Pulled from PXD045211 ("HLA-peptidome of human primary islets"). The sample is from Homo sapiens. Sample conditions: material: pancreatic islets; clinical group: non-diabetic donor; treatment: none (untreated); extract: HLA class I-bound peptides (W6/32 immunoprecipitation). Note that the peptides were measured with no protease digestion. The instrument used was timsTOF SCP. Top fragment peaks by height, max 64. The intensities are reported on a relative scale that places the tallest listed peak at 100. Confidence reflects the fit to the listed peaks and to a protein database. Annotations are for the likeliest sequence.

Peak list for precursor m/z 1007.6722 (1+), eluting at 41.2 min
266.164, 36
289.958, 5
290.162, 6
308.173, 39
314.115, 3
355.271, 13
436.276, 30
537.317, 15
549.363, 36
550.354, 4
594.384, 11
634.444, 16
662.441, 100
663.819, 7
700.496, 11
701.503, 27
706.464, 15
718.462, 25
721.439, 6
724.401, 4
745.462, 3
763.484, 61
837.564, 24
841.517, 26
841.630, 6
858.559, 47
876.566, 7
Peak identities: 700.496 (y6); 837.564 (y7); 308.173 (b3); 436.276 (b4); 549.363 (b5); 662.441 (b6); 763.484 (b7); 876.566 (b8); 745.462 (b7-H2O); 858.559 (b8-H2O); 634.444 (a6); 266.164 (internal HK); 355.271 (internal KLL)
Best candidate: AVHKLLTLI (0.99)
Formula: C48H86N12O11; Theoretical neutral mass: 1006.6539 Da; Precursor error: +10.9 ppm; Intensity explained: 73%; Bonds covered: 7 of 8; Source protein: DNA mismatch repair protein Msh6 (MSH6, P52701); Residues the ladder does not order: A1-V2